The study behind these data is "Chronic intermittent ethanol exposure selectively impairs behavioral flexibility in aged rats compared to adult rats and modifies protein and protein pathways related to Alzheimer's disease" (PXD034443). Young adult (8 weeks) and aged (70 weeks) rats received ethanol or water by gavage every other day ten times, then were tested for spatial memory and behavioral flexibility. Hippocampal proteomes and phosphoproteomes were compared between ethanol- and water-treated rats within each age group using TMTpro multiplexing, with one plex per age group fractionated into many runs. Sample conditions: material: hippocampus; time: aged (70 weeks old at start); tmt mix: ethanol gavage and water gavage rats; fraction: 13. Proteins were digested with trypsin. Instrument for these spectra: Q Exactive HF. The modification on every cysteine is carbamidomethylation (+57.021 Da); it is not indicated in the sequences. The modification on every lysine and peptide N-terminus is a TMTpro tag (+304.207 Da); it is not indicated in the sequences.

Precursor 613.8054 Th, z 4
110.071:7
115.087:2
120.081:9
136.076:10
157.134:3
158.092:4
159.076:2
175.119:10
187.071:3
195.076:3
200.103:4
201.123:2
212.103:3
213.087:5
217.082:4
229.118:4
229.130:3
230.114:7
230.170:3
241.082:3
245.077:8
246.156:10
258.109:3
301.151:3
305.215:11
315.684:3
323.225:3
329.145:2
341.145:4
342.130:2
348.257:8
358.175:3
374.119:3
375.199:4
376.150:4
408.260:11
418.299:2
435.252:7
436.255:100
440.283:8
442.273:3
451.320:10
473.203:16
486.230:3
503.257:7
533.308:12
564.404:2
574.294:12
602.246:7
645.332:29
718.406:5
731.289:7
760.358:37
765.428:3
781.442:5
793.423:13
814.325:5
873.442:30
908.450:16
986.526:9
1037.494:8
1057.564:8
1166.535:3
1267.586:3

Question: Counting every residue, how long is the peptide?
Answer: Peptide length = 19 residues.

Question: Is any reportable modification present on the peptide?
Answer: No, there is none to report.

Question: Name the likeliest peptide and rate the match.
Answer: {"MPPYDEETQAIIDAAQEAR": "secure, 99%"}

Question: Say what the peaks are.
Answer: 175.12 y1; 246.16 y2; 375.20 y3; 503.26 y4; 574.29 y5; 645.33 y6; 760.36 y7; 873.44 y8; 986.53 y9; 1057.56 y10; 436.26 b1; 533.31 b2; 793.42 b4; 908.45 b5; 1037.49 b6; 1166.54 b7; 1267.59 b8; 158.09 y1-NH3; 229.13 y2-NH3; 358.18 y3-NH3; 486.23 y4-NH3; 408.26 a1; 765.43 a4; 159.08 int. DA-CO; 187.07 int. DA; 200.10 int. QA; 201.12 int. ID-CO; 212.10 int. TQ-H2O; 217.08 int. DE-CO; 229.12 int. ID; 230.11 int. TQ; 245.08 int. DE; 258.11 int. QE; 301.15 int. TQA; 329.15 int. AQE; 374.12 int. DEE; 376.15 int. PYD; 473.20 int. PPYD; 602.25 int. PPYDE; 731.29 int. PPYDEE; 136.08 imm(Y); 305.22 whole tag

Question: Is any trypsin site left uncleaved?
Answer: It has none.

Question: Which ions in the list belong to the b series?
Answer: b1, b2, b4, b5, b6, b7 and b8.